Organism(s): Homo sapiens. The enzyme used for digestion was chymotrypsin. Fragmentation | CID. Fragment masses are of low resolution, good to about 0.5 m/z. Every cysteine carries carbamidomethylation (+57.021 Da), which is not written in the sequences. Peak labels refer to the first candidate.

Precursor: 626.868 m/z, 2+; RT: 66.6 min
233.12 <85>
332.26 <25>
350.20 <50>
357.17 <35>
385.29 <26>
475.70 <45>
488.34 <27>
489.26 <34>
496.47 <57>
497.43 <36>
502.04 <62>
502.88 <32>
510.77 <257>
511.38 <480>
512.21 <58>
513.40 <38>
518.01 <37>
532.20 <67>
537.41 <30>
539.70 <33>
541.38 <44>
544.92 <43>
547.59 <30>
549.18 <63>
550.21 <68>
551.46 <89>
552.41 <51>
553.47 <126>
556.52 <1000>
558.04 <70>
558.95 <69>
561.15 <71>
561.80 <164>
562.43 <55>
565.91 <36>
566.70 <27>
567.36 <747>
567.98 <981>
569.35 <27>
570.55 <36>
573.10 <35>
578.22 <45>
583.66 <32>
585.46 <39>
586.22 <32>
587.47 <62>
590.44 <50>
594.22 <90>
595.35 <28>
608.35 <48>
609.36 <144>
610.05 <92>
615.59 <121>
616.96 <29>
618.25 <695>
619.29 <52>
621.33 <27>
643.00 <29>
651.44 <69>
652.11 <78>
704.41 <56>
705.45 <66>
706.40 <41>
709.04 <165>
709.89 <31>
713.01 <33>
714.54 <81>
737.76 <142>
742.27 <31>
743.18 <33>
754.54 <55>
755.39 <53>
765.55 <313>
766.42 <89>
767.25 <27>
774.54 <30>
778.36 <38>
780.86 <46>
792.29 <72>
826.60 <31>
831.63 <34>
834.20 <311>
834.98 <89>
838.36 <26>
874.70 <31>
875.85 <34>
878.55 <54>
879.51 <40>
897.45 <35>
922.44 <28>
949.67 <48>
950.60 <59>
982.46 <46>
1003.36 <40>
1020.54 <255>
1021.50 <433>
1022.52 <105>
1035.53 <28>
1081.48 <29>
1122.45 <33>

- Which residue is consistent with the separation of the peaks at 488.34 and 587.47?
  Between the peaks lies a gap of 99.13, matching valine (V), for which the residue mass is 99.07.

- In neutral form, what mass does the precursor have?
  A neutral mass of 1251.721 Da follows from (m/z − 1.00728) × 2.

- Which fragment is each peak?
  y2 233.12 | y5 488.34 | y6 587.47 | b6 567.36 | b8 765.55 | b9 878.55 | b11 1020.54 | y6-H2O 569.35 | b11^2 or y11-H2O^2 510.77 | prec-H2O^2 618.25 | b8 M+1 766.42

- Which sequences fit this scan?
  {"TLAHGSVVIAAIT": "98%"}

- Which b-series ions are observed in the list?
  b6, b8, b9 and b11.

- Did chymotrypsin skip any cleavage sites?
  Cleavage did not occur after L2; the total is 1.